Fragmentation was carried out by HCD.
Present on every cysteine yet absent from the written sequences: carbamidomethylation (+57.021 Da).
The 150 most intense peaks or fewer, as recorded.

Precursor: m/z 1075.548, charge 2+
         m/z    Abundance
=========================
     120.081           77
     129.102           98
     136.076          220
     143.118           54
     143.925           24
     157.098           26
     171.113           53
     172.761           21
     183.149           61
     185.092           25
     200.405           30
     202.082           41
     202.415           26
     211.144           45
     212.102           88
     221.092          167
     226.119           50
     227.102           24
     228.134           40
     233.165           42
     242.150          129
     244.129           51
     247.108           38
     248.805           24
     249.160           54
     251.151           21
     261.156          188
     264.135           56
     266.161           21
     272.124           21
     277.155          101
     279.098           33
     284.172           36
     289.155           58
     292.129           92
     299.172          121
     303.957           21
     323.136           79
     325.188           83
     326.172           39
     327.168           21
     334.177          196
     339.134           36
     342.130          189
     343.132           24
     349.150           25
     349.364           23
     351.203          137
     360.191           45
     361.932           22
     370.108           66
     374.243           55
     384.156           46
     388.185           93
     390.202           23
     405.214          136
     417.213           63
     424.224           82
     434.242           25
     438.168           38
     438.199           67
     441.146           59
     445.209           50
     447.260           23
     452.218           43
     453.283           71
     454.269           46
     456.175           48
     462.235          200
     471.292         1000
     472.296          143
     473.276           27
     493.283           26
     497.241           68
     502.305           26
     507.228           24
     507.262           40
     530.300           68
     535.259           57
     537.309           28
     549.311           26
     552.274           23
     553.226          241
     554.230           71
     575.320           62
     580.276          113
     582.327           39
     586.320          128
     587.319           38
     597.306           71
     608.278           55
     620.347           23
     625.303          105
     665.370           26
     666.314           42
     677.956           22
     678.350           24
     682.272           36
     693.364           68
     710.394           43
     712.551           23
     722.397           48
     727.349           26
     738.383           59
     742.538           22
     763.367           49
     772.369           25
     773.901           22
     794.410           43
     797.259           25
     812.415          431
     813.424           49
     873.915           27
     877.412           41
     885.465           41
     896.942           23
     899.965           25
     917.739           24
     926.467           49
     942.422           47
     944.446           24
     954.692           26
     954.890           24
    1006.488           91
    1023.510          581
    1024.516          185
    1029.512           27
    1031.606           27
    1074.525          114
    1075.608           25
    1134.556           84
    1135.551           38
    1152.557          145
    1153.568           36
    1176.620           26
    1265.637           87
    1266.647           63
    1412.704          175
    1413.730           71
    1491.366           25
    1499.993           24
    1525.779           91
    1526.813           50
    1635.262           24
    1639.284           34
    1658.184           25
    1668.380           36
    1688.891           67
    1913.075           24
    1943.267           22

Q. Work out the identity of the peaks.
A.
261.156 → y2 +NK
374.243 → y3 +L
471.292 → y4 +P
586.320 → y5 +D
812.415 → y7 +PE
926.467 → y8 +N
1023.510 → y9 +P
1152.557 → y10 +E
1265.637 → y11 +L
1412.704 → y12 +F
1525.779 → y13 +L
221.092 → b2 +YG
334.177 → b3 +L
462.235 → b4 +Q
625.303 → b5 +Y
738.383 → b6 +L
129.102 → y1-H2O
244.129 → y2-NH3
453.283 → y4-H2O
454.269 → y4-NH3
794.410 → y7-H2O
1006.488 → y9-NH3
445.209 → b4-NH3
608.278 → b5-NH3
434.242 → a4
597.306 → a5
143.118 → internal GL-CO
171.113 → internal GL
183.149 → internal PL-CO
211.144 → internal PL
212.102 → internal PN
227.102 → internal EP
228.134 → internal LN
242.150 → internal LQ
249.160 → internal YL-CO
264.135 → internal QY-CO
277.155 → internal YL
292.129 → internal QY
299.172 → internal GLQ
325.188 → internal PLN
326.172 → internal DPL
342.130 → internal PED
390.202 → internal FLE
405.214 → internal LQY
424.224 → internal YLF
438.199 → internal EPNP
456.175 → internal NPED
537.309 → internal YLFL
553.226 → internal PNPED
666.314 → internal PEDPLN
120.081 → F immonium
136.076 → Y immonium
343.132 → internal PED isotope
472.296 → y4 isotope
554.230 → internal PNPED isotope
587.319 → y5 isotope
813.424 → y7 isotope
1024.516 → y9 isotope
1153.568 → y10 isotope
1266.647 → y11 isotope

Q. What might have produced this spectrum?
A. YGLQYLFLEPNPEDPLNK
Conf.: 99%
Competing matches: -

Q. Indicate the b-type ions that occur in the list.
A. b2, b3, b4, b5 and b6.

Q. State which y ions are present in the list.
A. y2, y3, y4, y5, y7, y8, y9, y10, y11, y12 and y13.

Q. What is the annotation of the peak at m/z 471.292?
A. At m/z 471.292: y4, corresponding to the last 4 residues (PLNK), charge 1+.